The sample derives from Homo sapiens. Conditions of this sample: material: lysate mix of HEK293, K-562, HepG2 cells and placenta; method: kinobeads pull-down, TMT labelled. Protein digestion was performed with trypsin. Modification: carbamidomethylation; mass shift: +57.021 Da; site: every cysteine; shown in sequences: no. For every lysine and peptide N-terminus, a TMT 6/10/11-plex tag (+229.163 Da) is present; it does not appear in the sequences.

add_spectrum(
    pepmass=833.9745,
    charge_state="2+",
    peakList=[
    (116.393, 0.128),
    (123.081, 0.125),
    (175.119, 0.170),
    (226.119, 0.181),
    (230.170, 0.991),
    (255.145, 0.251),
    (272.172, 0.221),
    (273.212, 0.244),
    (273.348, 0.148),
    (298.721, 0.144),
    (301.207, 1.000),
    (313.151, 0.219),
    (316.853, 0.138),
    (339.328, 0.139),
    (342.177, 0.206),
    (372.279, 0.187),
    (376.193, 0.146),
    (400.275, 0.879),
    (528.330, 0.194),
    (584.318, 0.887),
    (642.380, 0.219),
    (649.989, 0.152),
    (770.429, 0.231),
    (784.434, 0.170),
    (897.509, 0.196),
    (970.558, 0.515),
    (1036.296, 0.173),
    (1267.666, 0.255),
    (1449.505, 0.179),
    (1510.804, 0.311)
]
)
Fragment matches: y1 at 175.119 | y2 at 272.172 | y5 at 584.318 | y7 at 784.434 | y8 at 897.509 | y11 at 1267.666 | b1 at 301.207 | b2 at 400.275 | b3 at 528.330 | b4 at 642.380 | b5 at 770.429 | b7 at 970.558 | y2-NH3 at 255.145 | y3-NH3 at 342.177 | a1 at 273.212 | a2 at 372.279 | internal PQ at 226.119 | internal PQS at 313.151 | tag ion at 230.170
Proposed peptide: AVQNQLSIPQSPR [0.99]
Modified residues: only the fixed ones
Formula: C69[13C]4H124N21[15N]O22
Theoretical neutral mass: 1665.9365 Da
Precursor error: -1.2 ppm
Matched intensity: 80%
Bond coverage: 10 of 12
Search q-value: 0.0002
Taxon: Homo sapiens
Observed mass: 1665.934 Da
Specificity: one end was not made by the enzyme